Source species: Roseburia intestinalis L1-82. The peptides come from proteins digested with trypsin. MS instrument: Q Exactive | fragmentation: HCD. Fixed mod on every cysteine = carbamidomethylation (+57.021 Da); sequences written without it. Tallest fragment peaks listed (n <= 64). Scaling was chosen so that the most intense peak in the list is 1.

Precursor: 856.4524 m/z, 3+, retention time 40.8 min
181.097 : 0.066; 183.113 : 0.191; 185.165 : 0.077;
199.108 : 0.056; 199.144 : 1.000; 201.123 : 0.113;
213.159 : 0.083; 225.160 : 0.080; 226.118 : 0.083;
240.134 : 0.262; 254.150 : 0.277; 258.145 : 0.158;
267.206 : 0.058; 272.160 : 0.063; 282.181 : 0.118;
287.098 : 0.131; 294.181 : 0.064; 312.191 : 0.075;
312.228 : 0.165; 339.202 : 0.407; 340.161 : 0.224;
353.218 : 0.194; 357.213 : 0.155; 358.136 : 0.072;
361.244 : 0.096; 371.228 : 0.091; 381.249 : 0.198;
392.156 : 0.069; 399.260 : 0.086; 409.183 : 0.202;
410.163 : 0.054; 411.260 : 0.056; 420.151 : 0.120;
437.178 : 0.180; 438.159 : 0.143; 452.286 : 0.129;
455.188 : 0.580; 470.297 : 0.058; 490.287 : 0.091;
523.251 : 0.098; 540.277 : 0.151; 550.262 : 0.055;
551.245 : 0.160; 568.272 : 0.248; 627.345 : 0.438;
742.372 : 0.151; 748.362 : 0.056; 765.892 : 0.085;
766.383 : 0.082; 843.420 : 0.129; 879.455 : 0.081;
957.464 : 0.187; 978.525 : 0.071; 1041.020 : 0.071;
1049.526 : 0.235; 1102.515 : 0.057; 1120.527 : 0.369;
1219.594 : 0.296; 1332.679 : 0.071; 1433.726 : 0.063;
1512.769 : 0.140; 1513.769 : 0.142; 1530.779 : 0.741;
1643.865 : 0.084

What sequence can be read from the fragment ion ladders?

Precursor neutral mass is 2566.335 Da (m/z 856.4524, charge state 3+).

Reading the y ions from the C-terminus, with water plus a proton (19.018) as the start:
y ion 361.244: +342.226 = a gap of unknown composition
y ion 490.287: +129.043 = E
y ion 627.345: +137.058 = H
y ion 742.372: +115.027 = tentatively D
y ion 843.420: +101.048 = T
y ion 957.464: +114.044 = N
y ion 1120.527: +163.063 = Y
y ion 1219.594: +99.067 = V
y ion 1332.679: +113.085 = L/I
y ion 1433.726: +101.047 = T
y ion 1530.779: +97.053 = P
y ion 1643.865: +113.086 = L/I
Last y ion to MH+: 923.48 = a gap of unknown composition

Reading the b ions from the N-terminus, with a proton (1.007) as the start:
b2 199.144: +198.137 = tentatively V + V
b3 312.228: +113.084 = L/I
b4 399.260: +87.032 = S
b5 470.297: +71.037 = A

From b 470.297, y 1643.865 and the neutral mass: 454.19 = a gap of unknown composition

Together the steps give [198.137 Da]LSA[454.19 Da]LPTLVYNT[115.027 Da]HE[342.226 Da], with each open stretch written as its mass. L = Leu or Ile.

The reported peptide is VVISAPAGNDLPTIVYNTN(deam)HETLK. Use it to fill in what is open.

198.137 = VV (calculated 198.137)
454.19 = PAGND (calculated 454.181)
115.027 = N(deam) (calculated 115.027)
342.226 = TLK (calculated 342.227)
Its calculated mass is 2566.328 Da, and the precursor gives 2566.335.

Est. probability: 98%
Peaks accounted for:
361.244,y3
490.287,y4
627.345,y5
742.372,y6
843.420,y7
957.464,y8
1120.527,y9
1219.594,y10
1332.679,y11
1433.726,y12
1530.779,y13
765.892,y13^2
1643.865,y14
1049.526,y19^2
199.144,b2
312.228,b3
399.260,b4
470.297,b5
1102.515,y9-H2O
1512.769,y13-H2O
1041.020,y19-NH3^2
381.249,b4-H2O
452.286,b5-H2O
181.097,int PT-H2O
183.113,int IS-H2O
185.165,int VI-CO
199.108,int PT
201.123,int IS
213.159,int VI
226.118,int PAG
240.134,int APA
254.150,int ISA-H2O
272.160,int ISA
287.098,int GND
294.181,int LPT-H2O
312.191,int LPT
340.161,int PAGN
358.136,int AGND
371.228,int VISA
411.260,int PTIV
455.188,int PAGND
568.272,int PAGNDL
1513.769,y13-H2O iso1